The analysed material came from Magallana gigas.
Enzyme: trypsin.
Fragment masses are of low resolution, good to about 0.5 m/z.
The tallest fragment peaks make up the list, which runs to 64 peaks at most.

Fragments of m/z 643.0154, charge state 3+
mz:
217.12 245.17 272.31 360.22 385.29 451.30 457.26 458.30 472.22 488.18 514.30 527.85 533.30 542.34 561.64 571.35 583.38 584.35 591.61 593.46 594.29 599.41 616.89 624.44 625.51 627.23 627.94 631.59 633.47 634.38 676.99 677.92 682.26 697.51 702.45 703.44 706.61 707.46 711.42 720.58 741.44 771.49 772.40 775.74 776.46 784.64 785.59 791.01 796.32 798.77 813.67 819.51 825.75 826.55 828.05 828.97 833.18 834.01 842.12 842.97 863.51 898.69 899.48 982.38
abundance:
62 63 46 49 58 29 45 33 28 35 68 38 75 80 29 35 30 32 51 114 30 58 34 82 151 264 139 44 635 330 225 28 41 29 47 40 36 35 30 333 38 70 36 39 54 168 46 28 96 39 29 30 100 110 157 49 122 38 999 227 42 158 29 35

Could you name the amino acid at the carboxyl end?
K (lysine).

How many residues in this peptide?
17 residues in total.

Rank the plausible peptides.
MLDQSVAQQQVKPVLDK [near certain]

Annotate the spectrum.
y5 at 571.35, y9(2+) at 527.85, y11(2+) at 627.23, y12(2+) at 676.99, y13(2+) at 720.58, y14(2+) at 784.64, y15(2+) at 842.12, y16(2+) at 898.69, b3 at 360.22, b4 at 488.18, a2 at 217.12, y15-H2O(2+) or b15(2+) at 833.18

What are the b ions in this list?
b3 and b4.

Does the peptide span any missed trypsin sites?
None.

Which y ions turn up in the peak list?
y5, y9, y11, y12, y13, y14, y15 and y16.

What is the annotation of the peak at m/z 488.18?
You are looking at b4 at m/z 488.18, which corresponds to the first 4 residues (MLDQ), charge 1+.